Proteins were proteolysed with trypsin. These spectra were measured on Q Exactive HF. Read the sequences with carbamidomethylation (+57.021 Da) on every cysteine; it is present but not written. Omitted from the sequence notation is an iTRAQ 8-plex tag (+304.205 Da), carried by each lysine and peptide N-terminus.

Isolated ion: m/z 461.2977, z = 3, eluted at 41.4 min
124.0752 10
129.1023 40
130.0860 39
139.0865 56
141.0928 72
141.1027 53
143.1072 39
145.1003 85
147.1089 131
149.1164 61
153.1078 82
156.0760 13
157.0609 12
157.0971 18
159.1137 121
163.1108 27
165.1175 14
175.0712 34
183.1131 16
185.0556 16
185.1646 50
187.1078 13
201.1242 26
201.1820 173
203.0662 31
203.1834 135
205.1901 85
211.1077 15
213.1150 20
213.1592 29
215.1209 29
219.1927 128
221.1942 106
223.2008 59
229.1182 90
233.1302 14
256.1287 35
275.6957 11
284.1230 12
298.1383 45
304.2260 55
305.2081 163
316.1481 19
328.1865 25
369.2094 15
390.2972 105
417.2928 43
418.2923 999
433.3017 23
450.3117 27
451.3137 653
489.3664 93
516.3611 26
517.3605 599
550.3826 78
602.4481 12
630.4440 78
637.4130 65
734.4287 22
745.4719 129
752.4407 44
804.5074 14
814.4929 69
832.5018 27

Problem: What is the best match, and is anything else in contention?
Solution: LVLDSVK
P(correct): 98%
Next best: nothing close

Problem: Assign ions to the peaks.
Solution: 175.0712 -> DS-CO internal, 185.0556 -> DS-H2O internal, 185.1646 -> VL-CO internal, 187.1078 -> SV internal, 203.0662 -> DS internal, 213.1592 -> VL internal, 229.1182 -> LD internal, 275.6957 -> y2++, 298.1383 -> LDS-H2O internal, 305.2081 -> whole tag, 316.1481 -> LDS internal, 328.1865 -> VLD internal, 390.2972 -> a1, 418.2923 -> b1, 433.3017 -> y1-H2O, 451.3137 -> y1, 489.3664 -> a2, 517.3605 -> b2, 550.3826 -> y2, 602.4481 -> a3, 630.4440 -> b3, 637.4130 -> y3, 734.4287 -> y4-H2O, 745.4719 -> b4, 752.4407 -> y4, 804.5074 -> a5, 814.4929 -> b5-H2O, 832.5018 -> b5

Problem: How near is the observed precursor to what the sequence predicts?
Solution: The calculated m/z is 461.3007, so the error is -6.4 ppm.

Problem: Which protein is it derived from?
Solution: Tubulin-specific chaperone A (TBCA, A0A452FI28), residues 99 to 105.

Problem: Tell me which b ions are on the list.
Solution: b1, b2, b3, b4 and b5.

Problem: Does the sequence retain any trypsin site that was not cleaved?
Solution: Zero.